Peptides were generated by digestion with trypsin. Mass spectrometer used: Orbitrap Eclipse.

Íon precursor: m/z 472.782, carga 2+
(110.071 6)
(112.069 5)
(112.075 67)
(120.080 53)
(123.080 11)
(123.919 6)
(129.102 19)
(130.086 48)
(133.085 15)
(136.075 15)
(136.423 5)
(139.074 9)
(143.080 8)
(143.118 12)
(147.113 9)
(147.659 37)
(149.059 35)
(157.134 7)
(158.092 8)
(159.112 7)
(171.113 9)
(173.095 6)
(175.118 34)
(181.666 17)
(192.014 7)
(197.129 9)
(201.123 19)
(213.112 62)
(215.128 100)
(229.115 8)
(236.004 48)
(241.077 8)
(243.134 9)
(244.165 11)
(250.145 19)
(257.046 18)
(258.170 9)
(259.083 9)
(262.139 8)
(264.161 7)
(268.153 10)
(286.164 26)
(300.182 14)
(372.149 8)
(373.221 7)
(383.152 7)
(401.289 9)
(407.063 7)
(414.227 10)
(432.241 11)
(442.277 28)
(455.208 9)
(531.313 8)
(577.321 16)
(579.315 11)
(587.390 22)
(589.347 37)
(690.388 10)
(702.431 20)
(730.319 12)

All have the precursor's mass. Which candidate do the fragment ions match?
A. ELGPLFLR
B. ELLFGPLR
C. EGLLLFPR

B, peptide ELLFGPLR. The number of matched b and y ions is 3 for A, 5 for B and 1 for C.

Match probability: 0.95
Fragment ions: 120.08 Imm-F; 158.09 y1-NH3; 175.12 y1; 243.13 b2; 442.28 y4; 589.35 y5; 702.43 y6